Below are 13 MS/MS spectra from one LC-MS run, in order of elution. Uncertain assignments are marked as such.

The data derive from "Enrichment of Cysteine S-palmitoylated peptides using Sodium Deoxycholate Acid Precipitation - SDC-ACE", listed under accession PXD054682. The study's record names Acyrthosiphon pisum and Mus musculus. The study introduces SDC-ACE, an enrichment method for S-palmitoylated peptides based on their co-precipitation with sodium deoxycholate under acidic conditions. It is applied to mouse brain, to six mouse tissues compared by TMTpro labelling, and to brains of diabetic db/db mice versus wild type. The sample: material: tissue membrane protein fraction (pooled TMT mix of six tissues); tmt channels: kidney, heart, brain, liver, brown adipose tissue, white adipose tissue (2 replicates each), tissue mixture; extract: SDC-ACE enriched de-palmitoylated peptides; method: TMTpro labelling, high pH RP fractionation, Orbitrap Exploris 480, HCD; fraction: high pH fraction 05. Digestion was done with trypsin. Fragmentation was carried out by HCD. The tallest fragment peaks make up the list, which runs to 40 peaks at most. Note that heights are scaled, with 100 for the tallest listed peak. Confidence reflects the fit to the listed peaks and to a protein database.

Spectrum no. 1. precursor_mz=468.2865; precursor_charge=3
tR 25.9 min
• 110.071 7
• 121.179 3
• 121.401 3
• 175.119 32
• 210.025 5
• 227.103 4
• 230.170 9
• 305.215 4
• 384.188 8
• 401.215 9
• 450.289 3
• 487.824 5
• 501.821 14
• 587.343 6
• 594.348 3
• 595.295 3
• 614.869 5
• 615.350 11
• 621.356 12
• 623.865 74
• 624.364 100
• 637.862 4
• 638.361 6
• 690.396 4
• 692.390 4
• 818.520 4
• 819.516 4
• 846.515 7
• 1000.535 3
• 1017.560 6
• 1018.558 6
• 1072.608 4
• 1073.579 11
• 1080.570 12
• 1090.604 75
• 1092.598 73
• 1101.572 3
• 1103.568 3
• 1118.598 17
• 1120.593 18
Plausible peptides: {"(+304.21)-AK(+304.21)GHPER": "90%"}
Protein: Synaptic vesicle glycoprotein 2A (Sv2a, Q9JIS5); Species: Mus musculus
Peak annotations: imm H 110.071, y1 175.119, cleaved tag 305.215, y3-NH3 384.188, y3 401.215, b4 2+ 501.821, y5 595.295, b6 2+ 614.869

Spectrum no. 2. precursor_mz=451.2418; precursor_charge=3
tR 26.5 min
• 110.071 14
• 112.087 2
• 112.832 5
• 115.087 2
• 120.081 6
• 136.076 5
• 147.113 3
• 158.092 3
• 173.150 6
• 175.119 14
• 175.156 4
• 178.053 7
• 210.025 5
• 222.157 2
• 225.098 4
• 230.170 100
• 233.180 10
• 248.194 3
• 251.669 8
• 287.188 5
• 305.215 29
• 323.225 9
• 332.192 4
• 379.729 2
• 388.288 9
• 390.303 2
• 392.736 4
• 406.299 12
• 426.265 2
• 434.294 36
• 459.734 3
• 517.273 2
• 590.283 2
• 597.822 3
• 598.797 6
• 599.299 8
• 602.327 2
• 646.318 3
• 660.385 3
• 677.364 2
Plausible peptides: {"(+304.21)-EC(+57.02)RAEVQR": "90%"}
Protein: Golgi apparatus protein 1 (Glg1, Q61543); Species: Mus musculus
Peak annotations: imm R-NH3 112.087, y1-NH3 158.092, y1 175.119, cleaved tag 305.215, y7 2+ 459.734, y5 602.327

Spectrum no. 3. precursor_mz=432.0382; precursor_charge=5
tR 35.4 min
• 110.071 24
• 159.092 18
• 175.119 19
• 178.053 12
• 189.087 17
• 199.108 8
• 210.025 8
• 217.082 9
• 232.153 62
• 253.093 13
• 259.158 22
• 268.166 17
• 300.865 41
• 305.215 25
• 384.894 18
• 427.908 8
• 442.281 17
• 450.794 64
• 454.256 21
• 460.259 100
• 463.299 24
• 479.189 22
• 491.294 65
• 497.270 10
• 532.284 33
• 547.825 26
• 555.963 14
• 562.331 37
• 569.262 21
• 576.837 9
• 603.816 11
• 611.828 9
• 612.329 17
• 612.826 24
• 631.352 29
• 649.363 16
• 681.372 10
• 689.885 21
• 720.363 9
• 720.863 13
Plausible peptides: {"(+304.21)-WASEPEHDHRK(+304.21)R": "99%"}
Protein: Cytochrome c1, heme protein, mitochondrial (Cyc1, Q9D0M3); Species: Mus musculus
Peak annotations: imm H 110.071, imm W 159.092, y1 175.119, int(SE-CO) 189.087, int(SE) 217.082, int(HD) 253.093, y4 3+ 300.865, cleaved tag 305.215, y6 3+ 384.894, y7 3+ 427.908, y4-NH3 2+ 442.281, y4 2+ 450.794, y8 3+ 460.259, a1 463.299, int(PEHD) 479.189, b1 491.294, y10 3+ 532.284, y11 3+ 555.963, b2 562.331, y6 2+ 576.837, b3-H2O 631.352, b3 649.363, y8-NH3 2+ 681.372, y8 2+ 689.885

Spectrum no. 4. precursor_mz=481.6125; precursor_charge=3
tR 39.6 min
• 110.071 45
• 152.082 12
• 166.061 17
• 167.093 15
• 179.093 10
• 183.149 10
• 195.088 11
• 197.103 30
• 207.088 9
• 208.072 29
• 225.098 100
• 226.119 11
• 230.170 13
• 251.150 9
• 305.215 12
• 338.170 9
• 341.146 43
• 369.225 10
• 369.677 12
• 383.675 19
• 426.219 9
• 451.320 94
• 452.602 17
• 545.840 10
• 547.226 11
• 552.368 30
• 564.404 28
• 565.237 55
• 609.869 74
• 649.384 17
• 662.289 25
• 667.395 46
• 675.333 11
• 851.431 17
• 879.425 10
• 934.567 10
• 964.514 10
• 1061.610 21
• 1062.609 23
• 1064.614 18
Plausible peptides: {"(+304.21)-GDEC(+57.02)ILK(+304.21)": "80%", "something unlisted": "20%"}
Peak annotations: cleaved tag 305.215, y1 451.320, y2 564.404, a5 851.431, b5 879.425

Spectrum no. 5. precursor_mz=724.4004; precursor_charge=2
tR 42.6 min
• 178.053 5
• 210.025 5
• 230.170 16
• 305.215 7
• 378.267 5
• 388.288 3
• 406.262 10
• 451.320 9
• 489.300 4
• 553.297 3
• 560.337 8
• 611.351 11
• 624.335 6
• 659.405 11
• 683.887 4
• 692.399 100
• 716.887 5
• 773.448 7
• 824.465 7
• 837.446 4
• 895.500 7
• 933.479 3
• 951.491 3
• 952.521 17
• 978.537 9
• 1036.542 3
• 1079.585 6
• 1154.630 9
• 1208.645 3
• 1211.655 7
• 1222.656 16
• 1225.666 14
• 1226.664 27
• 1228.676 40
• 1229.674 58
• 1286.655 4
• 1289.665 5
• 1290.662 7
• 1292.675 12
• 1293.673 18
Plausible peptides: {"(+304.21)-TM(+15.99)AVNC(+57.02)K(+304.21)": "90%"}
Protein: Titin (Ttn, A2ASS6); Species: Mus musculus
Peak annotations: cleaved tag 305.215, a1 378.267, b1 406.262, y1 451.320, b2-CH4SO 489.300, b2 553.297, b3-CH4SO 560.337, y2 611.351, b3 624.335, b4-CH4SO 659.405, precursor-CH4SO 2+ 692.399, b5-CH4SO 773.448, y4 824.465, b5 837.446, y5 895.500, b6-CH4SO 933.479, y6-CH4SO 978.537

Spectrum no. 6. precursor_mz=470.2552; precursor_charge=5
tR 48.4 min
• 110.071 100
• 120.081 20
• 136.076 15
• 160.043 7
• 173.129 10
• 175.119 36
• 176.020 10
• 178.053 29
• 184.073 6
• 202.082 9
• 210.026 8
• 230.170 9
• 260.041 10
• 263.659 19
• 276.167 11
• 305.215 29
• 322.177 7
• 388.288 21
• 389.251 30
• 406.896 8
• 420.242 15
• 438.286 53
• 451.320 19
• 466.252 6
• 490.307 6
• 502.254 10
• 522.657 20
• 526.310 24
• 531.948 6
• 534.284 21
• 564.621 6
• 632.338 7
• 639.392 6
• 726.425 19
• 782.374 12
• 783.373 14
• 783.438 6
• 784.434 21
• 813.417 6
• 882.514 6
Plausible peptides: {"(+304.21)-DNHK(+304.21)DC(+57.02)SGVSLHLTR": "99%"}
Protein: Peptidyl-glycine alpha-amidating monooxygenase (Pam, P97467); Species: Mus musculus
Peak annotations: imm H 110.071, y1 175.119, y4 2+ 263.659, y2 276.167, cleaved tag 305.215, y3 389.251, b5 3+ 406.896, b1 420.242, y4 526.310, b2 534.284, y5 639.392, y6 726.425, y8 882.514

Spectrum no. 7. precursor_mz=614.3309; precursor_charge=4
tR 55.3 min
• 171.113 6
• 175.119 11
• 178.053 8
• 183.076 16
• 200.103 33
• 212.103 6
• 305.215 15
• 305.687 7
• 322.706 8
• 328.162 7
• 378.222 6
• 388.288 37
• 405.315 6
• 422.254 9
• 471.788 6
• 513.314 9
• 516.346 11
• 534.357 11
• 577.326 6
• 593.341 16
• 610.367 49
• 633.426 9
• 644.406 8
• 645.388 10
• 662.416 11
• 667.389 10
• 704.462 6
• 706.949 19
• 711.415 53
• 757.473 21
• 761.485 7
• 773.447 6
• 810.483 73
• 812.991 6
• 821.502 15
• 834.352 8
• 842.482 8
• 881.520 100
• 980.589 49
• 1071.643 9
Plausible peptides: {"(+304.21)-SGQQEGAK(+304.21)LLC(+57.02)GGGAAADR": "60%", "something unlisted": "40%"}
Peak annotations: y1 175.119, cleaved tag 305.215, b3 577.326, y9 834.352

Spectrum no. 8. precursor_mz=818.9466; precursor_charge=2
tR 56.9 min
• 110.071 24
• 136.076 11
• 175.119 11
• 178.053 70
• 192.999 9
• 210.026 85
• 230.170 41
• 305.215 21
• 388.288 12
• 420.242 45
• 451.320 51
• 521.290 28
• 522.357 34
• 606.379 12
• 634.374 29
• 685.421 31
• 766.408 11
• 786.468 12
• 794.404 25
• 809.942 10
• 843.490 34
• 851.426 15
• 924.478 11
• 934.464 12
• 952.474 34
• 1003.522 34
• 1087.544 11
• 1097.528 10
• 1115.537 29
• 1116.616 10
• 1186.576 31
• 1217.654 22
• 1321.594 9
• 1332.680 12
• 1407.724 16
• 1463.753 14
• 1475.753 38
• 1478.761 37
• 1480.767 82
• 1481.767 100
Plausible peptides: {"(+304.21)-DTLC(+57.02)GTYAK(+304.21)": "99%"}
Protein: LHFPL tetraspan subfamily member 2 protein (Lhfpl2, Q8BGA2); Species: Mus musculus
Peak annotations: imm Y 136.076, cleaved tag 305.215, b1 420.242, y1 451.320, b2 521.290, y2 522.357, a3 606.379, b3 634.374, y3 685.421, a4 766.408, y4 786.468, b4 794.404, precursor-H2O 2+ 809.942, y5 843.490, b5 851.426, a6 924.478, b6-H2O 934.464, b6 952.474, y6 1003.522, a7 1087.544, b7-H2O 1097.528, b7 1115.537, b8 1186.576, y8 1217.654

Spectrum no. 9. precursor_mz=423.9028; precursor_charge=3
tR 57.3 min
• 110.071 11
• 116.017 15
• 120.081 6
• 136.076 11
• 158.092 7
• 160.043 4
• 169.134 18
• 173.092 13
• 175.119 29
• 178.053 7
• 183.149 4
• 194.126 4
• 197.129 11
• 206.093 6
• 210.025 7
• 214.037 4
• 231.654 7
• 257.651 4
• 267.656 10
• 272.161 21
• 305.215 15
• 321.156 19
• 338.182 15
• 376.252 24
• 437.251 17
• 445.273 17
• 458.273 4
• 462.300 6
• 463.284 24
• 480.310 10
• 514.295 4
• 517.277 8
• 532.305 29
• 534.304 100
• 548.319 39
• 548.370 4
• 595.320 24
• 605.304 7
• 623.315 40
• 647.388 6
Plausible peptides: {"(+304.21)-ASC(+57.02)LPVYR": "99%"}
Protein: Sarcosine dehydrogenase, mitochondrial (Sardh, Q99LB7); Species: Mus musculus
Peak annotations: imm Y 136.076, y1-NH3 158.092, int(PV-CO) 169.134, y1 175.119, int(PV) 197.129, y4 2+ 267.656, cleaved tag 305.215, y2-NH3 321.156, y2 338.182, b1 376.252, y3 437.251, b2-H2O 445.273, b2 463.284, y4-NH3 517.277, y4 534.304, a3 595.320, b3-H2O 605.304, b3 623.315, y5 647.388

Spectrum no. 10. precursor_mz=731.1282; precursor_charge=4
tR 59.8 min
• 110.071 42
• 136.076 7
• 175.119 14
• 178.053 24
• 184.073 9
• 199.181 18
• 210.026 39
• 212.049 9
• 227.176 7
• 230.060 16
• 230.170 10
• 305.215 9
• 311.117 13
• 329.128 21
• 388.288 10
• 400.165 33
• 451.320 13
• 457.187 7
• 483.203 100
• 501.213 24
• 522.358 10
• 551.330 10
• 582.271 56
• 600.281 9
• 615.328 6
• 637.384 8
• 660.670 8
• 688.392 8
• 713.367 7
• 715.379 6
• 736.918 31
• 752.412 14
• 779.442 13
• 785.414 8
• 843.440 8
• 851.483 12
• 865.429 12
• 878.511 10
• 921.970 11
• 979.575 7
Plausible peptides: {"(+304.21)-NISQK(+304.21)DC(+57.02)DC(+57.02)LHVVEPM(+15.99)PVR": "90%"}
Protein: Transmembrane protein 9B (Tmem9b, Q9JJR8); Species: Mus musculus
Peak annotations: imm H 110.071, y1 175.119, cleaved tag 305.215, y5-CH4SO 551.330, y5 615.328, b11 3+ 660.670, y7-CH4SO 779.442, b8 2+ 785.414, y7 843.440, b9 2+ 865.429, y8-CH4SO 878.511, b10 2+ 921.970

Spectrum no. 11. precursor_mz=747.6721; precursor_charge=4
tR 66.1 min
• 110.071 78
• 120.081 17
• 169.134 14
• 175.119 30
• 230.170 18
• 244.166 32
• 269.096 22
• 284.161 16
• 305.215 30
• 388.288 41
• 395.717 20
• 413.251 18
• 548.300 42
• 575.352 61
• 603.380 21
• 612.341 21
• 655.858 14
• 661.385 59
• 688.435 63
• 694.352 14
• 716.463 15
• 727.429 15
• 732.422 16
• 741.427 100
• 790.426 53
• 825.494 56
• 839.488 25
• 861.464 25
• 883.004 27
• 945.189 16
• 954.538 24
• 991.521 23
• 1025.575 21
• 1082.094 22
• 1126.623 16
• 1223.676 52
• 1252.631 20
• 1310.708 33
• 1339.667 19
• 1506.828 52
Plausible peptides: {"(+304.21)-EGGLEASTK(+304.21)PVSPTAEHLSLTVR": "99%"}
Protein: PGC-1 and ERR-induced regulator in muscle protein 1 (Perm1, Q149B8); Species: Mus musculus
Peak annotations: imm H 110.071, y1 175.119, int(PVS) 284.161, cleaved tag 305.215, y7 2+ 413.251, b3 548.300, y5 575.352, y11 2+ 612.341, y12 2+ 655.858, b4 661.385, y6 688.435, int(K(+304.21)PVS) 716.463, b9-H2O 2+ 732.422, b9 2+ 741.427, b5 790.426, y7 825.494, b11 2+ 839.488, b6 861.464, b12 2+ 883.004, y8 954.538, y9 1025.575, b16 2+ 1082.094, y10 1126.623, y11 1223.676, y12 1310.708, y14 1506.828

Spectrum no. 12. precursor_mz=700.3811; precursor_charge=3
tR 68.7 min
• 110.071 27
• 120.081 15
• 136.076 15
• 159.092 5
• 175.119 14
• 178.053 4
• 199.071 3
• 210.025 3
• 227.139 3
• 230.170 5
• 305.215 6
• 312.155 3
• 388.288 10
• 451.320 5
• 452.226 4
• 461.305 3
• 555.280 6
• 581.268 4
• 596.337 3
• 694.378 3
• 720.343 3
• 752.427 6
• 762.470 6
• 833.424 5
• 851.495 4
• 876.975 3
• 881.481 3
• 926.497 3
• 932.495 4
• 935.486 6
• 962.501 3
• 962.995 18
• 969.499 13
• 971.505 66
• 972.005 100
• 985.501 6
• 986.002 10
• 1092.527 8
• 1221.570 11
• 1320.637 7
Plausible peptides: {"(+42.01)-SSIK(+304.21)VEC(+57.02)VLRENYR": "90%"}
Protein: Regucalcin (Rgn, Q64374); Species: Mus musculus
Peak annotations: imm Y 136.076, y1 175.119, b2-H2O 199.071, cleaved tag 305.215, b3-H2O 312.155, y3 452.226, y8 2+ 555.280, y4 581.268, precursor-H2O 3+ 694.378, y5-NH3 720.343, b4 762.470, y6-NH3 833.424, y11-NH3 2+ 876.975, b12 2+ 881.481, y7-NH3 932.495, y8-NH3 1092.527, y9-NH3 1221.570, y10-NH3 1320.637

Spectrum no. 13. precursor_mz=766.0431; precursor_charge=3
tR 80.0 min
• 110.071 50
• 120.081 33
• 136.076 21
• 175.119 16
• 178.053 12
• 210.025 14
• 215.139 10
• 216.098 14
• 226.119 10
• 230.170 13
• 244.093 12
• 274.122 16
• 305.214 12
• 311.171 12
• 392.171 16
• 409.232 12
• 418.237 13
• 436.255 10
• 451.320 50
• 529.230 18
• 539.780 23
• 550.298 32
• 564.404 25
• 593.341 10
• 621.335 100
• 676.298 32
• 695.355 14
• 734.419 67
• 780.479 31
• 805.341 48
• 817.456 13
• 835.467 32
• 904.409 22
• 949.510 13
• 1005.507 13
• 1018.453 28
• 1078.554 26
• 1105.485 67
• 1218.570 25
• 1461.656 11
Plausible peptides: {"(+304.21)-MNALTNELSNVEFHC(+57.02)GR": "99%"}
Protein: tRNA (uracil-5-)-methyltransferase homolog A (Trmt2a, Q8BNV1); Species: Mus musculus
Peak annotations: imm H 110.071, imm F 120.081, y1 175.119, int(LT) 215.139, int(TN) 216.098, int(NE) 244.093, cleaved tag 305.214, y3 392.171, b1 436.255, y4 529.230, b2 550.298, a3 593.341, b3 621.335, y5 676.298, b4 734.419, y6 805.341, b5-H2O 817.456, b5 835.467, y7 904.409, b6 949.510, y8 1018.453, b7 1078.554, y9 1105.485, y10 1218.570, y12 1461.656